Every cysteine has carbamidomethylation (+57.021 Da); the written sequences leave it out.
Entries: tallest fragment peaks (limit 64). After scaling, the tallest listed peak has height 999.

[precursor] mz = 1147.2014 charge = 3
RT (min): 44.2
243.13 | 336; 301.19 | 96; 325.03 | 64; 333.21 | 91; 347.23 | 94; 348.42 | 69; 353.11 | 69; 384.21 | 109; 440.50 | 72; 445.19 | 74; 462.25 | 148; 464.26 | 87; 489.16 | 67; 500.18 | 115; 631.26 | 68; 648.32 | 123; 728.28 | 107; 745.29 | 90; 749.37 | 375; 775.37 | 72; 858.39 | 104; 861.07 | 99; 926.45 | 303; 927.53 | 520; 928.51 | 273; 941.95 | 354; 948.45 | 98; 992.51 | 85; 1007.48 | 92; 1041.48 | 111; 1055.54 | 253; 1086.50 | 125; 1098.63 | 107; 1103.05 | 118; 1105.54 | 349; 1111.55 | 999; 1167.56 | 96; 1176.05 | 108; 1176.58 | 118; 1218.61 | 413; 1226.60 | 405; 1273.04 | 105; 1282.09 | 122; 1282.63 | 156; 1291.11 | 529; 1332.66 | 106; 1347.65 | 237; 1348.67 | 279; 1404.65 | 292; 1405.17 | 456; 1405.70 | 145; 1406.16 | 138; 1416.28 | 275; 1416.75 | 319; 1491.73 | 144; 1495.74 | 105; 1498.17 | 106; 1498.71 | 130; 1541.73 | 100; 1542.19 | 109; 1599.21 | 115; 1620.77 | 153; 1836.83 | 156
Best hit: IEDSGENLETEPLESQDRELLDTSFEDLSK selected as M+1 (highly likely)
Modifications: none
Chemical formula: C144H228N36O61
Calculated mass: 3437.5846 Da
Bonds covered: 14 of 29
From protein: Ribonuclease P protein subunit p38 (RPP38, P78345)
Location: 212-241
Protein's organism: Homo sapiens
Residues whose order the peaks leave open: I1-E2, D3-S4, G5-E6, P12-E14, S15-E19, T23-E26, L28-K30
Labelled peaks:
243.13 | 336 = b2; 301.19 | 96 = none; 325.03 | 64 = none; 333.21 | 91 = none; 347.23 | 94 = y3; 348.42 | 69 = none; 353.11 | 69 = none; 384.21 | 109 = none; 440.50 | 72 = none; 445.19 | 74 = b4; 462.25 | 148 = y4; 464.26 | 87 = none; 489.16 | 67 = none; 500.18 | 115 = none; 631.26 | 68 = b6; 648.32 | 123 = none; 728.28 | 107 = b7-NH3; 745.29 | 90 = b7; 749.37 | 375 = none; 775.37 | 72 = none; 858.39 | 104 = b8; 861.07 | 99 = none; 926.45 | 303 = y8; 927.53 | 520 = none; 928.51 | 273 = none; 941.95 | 354 = y16^2; 948.45 | 98 = none; 992.51 | 85 = none; 1007.48 | 92 = none; 1041.48 | 111 = y9; 1055.54 | 253 = none; 1086.50 | 125 = b19^2; 1098.63 | 107 = none; 1103.05 | 118 = none; 1105.54 | 349 = none; 1111.55 | 999 = y19^2; 1167.56 | 96 = y20-NH3^2; 1176.05 | 108 = y20^2; 1176.58 | 118 = none; 1218.61 | 413 = none; 1226.60 | 405 = y21^2; 1273.04 | 105 = none; 1282.09 | 122 = y22-H2O^2; 1282.63 | 156 = none; 1291.11 | 529 = y22^2; 1332.66 | 106 = none; 1347.65 | 237 = y23^2; 1348.67 | 279 = none; 1404.65 | 292 = y24^2; 1405.17 | 456 = none; 1405.70 | 145 = none; 1406.16 | 138 = none; 1416.28 | 275 = none; 1416.75 | 319 = none; 1491.73 | 144 = none; 1495.74 | 105 = none; 1498.17 | 106 = none; 1498.71 | 130 = none; 1541.73 | 100 = none; 1542.19 | 109 = none; 1599.21 | 115 = none; 1620.77 | 153 = none; 1836.83 | 156 = none

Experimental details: The sample was obtained from Homo sapiens. Recorded for this sample: run type: fraction series; strain: MHCC97H; material: cells; health: hepatocellular carcinoma; method: Q Exactive, data-dependent LC-MS/MS; fraction: fraction 20. The peptide ions were fragmented by HCD.